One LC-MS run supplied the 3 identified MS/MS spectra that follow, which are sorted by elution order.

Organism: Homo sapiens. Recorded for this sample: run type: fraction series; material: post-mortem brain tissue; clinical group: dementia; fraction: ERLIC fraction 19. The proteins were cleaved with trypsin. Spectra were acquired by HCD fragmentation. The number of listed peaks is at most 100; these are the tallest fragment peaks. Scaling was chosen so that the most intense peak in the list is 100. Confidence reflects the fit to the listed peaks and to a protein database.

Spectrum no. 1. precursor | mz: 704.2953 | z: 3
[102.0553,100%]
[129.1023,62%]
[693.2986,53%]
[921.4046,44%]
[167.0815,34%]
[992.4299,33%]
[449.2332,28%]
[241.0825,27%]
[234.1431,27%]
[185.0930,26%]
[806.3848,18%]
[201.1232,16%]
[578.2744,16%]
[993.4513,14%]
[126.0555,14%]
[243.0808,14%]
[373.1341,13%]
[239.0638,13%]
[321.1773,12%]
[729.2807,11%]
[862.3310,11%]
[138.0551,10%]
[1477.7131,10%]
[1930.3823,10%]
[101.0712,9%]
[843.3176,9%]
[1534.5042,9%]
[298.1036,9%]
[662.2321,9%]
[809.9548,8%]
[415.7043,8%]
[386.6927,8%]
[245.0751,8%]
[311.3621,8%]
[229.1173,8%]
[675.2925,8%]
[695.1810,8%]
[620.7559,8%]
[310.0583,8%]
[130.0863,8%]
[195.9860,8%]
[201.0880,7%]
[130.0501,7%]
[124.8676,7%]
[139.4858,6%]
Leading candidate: EMDKNENEEADLDEQSSK
Assignment confidence: fairly high
Chemical formula: C82H131N23O40S
Bonds covered: 7 of 17
Observed mass: 2109.864 Da
Fragment assignments: 101.0712 -> imm(Q), 102.0553 -> a1, 129.1023 -> y1-H2O, 130.0863 -> y1-NH3, 201.1232 -> int(DL-CO), 229.1173 -> int(DL), 234.1431 -> y2, 243.0808 -> b2-H2O, 245.0751 -> int(DE), 321.1773 -> y3, 373.1341 -> int(ENE), 449.2332 -> y4, 578.2744 -> y5, 675.2925 -> y6-H2O, 693.2986 -> y6, 729.2807 -> b6-H2O, 806.3848 -> y7, 843.3176 -> b7-H2O, 921.4046 -> y8

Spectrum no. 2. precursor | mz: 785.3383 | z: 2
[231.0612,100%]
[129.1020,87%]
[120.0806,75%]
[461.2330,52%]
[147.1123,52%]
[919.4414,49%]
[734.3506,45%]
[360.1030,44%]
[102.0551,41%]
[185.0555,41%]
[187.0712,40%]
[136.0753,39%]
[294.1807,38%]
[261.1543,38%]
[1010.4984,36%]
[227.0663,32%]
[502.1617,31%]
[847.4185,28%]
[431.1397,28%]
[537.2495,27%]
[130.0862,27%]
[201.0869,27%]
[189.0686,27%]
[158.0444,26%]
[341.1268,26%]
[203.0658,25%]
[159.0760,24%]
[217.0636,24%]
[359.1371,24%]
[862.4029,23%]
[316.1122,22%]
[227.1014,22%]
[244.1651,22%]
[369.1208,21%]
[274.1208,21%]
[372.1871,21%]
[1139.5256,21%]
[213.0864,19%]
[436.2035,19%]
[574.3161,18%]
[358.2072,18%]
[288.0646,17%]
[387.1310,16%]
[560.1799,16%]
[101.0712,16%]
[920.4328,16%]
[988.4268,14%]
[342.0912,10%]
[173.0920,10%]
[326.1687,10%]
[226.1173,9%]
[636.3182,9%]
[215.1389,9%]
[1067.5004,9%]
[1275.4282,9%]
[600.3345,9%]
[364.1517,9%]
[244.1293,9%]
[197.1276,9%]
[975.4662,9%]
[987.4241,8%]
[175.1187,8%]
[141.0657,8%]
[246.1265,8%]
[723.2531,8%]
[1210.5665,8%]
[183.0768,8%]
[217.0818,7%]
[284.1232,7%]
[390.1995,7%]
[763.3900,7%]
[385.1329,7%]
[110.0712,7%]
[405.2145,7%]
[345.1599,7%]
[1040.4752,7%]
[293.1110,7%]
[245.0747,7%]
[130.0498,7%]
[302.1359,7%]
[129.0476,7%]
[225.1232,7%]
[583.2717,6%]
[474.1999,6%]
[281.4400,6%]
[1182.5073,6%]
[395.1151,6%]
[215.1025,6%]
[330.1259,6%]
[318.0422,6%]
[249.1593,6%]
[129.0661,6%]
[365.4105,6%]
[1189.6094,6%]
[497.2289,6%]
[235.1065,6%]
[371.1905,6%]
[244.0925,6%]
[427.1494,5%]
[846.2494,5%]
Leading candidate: N[+0.9840]DEAEYIC[+57.0215]IAENK
Assignment confidence: high
Chemical formula: C65H100N16O27S
Bonds covered: 11 of 12
Observed mass: 1568.662 Da
Fragment assignments: 102.0551 -> imm(E), 129.1020 -> y1-H2O, 130.0862 -> y1-NH3, 136.0753 -> imm(Y), 147.1123 -> y1, 203.0658 -> a2, 231.0612 -> b2, 244.1293 -> y2-NH3, 261.1543 -> y2, 316.1122 -> int(DEA), 330.1259 -> int(EAE), 342.0912 -> b3-H2O, 345.1599 -> int(C[+57.0215]IA), 360.1030 -> b3, 364.1517 -> int(AEY), 372.1871 -> y3-H2O, 390.1995 -> y3, 431.1397 -> b4, 461.2330 -> y4, 474.1999 -> int(C[+57.0215]IAE), 560.1799 -> b5, 574.3161 -> y5, 723.2531 -> b6, 734.3506 -> y6, 847.4185 -> y7, 1010.4984 -> y8, 1139.5256 -> y9, 1210.5665 -> y10

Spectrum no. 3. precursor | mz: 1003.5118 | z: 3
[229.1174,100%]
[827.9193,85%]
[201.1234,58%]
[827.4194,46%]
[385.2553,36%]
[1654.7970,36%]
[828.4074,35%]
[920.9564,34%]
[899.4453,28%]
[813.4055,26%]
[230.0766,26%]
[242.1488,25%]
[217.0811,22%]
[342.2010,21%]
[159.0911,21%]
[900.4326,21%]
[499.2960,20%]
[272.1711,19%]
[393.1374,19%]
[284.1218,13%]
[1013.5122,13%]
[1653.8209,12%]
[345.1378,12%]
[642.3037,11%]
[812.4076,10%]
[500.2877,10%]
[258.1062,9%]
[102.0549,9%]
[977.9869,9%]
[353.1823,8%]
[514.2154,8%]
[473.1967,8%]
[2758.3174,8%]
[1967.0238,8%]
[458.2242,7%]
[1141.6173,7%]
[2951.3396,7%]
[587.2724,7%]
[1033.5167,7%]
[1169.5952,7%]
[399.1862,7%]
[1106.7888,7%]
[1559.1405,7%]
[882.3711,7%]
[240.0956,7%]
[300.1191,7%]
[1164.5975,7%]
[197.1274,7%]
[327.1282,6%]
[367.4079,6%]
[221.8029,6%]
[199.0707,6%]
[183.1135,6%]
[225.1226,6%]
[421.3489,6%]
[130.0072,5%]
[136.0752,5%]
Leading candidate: VELSEQQLQLWPSDVDKLSPTDN[+0.9840]LPR
Assignment confidence: fairly high
Chemical formula: C132H210N34O46
Bonds covered: 12 of 25
Observed mass: 3007.514 Da
Fragment assignments: 102.0549 -> imm(E), 159.0911 -> imm(W), 199.0707 -> int(SE-H2O), 201.1234 -> a2, 217.0811 -> int(SE), 229.1174 -> b2, 240.0956 -> int(EQ-H2O), 242.1488 -> int(QL), 258.1062 -> int(EQ), 272.1711 -> y2, 300.1191 -> int(PSD), 327.1282 -> int(SEQ-H2O), 342.2010 -> b3, 345.1378 -> int(SEQ), 385.2553 -> y3, 399.1862 -> int(PSDV), 458.2242 -> int(LSEQ), 473.1967 -> int(SEQQ), 500.2877 -> y4, 514.2154 -> int(PSDVD), 642.3037 -> int(PSDVDK), 813.4055 -> y7, 827.9193 -> y15 2+, 900.4326 -> y8, 920.9564 -> y16 2+, 1013.5122 -> y9, 1141.6173 -> y10, 1653.8209 -> b14